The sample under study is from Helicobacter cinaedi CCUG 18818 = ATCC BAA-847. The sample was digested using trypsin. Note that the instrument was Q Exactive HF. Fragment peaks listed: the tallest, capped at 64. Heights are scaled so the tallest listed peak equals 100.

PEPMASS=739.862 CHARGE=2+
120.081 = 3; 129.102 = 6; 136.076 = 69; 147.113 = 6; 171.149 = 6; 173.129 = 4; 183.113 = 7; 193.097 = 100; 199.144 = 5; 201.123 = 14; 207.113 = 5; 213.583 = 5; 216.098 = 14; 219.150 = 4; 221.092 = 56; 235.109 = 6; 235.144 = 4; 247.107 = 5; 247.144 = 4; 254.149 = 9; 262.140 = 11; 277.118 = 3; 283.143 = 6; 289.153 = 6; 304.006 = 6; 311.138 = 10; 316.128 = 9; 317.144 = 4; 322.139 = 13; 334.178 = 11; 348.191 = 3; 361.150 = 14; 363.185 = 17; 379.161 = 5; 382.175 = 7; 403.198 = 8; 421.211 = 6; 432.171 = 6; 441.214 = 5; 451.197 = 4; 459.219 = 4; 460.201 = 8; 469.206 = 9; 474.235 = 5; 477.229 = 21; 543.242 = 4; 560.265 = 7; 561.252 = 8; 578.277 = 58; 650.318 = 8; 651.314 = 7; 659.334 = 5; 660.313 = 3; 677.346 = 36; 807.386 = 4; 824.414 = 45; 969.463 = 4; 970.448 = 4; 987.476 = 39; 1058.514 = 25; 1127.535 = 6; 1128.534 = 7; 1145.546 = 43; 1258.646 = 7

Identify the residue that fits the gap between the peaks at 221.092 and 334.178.
It works out to 113.086, which fits leucine or isoleucine (L/I) (residue mass 113.084).

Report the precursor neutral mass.
1477.709 Da, found by subtracting 1.00728 from the m/z and multiplying the difference by 2.

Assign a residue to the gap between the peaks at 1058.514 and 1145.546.
A residue mass of 87.032, that of serine (S), matches the observed gap of 87.032.

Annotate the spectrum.
ion	m/z
y1	147.113
y2	262.140
y3	363.185
y4	477.229
y5	578.277
y6	677.346
y7	824.414
y8	987.476
y9	1058.514
y10	1145.546
b2	221.092
b3	334.178
b4	421.211
y1-H2O	129.102
y4-H2O	459.219
y4-NH3	460.201
y5-H2O	560.265
y5-NH3	561.252
y6-H2O	659.334
y6-NH3	660.313
y7-NH3	807.386
y8-H2O	969.463
y8-NH3	970.448
y10-H2O	1127.535
b4-H2O	403.198
b5-H2O	474.235
a2	193.097
int(LS-CO)	173.129
int(LS-H2O)	183.113
int(LS)	201.123
int(AY-CO)	207.113
int(TN)	216.098
int(FV-CO)	219.150
int(AY)	235.109
int(FV)	247.144
int(YF-CO)	283.143
int(YF)	311.138
int(TNT)	317.144
int(SAY)	322.139
int(FVT)	348.191
int(AYF)	382.175
int(TNTD)	432.171
int(SAYF)	469.206
F immonium	120.081
Y immonium	136.076
y10-H2O iso1	1128.534

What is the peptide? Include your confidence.
GYLSAYFVTNTDK, probability 0.99

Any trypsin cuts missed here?
No missed sites.

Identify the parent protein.
Chaperonin GroEL (groEL, A0AAI8QI73), residues 197 to 209.

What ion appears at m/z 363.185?
m/z 363.185 corresponds to y3, i.e. the last 3 residues (TDK), charge 1+.

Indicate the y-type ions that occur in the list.
y1, y2, y3, y4, y5, y6, y7, y8, y9 and y10.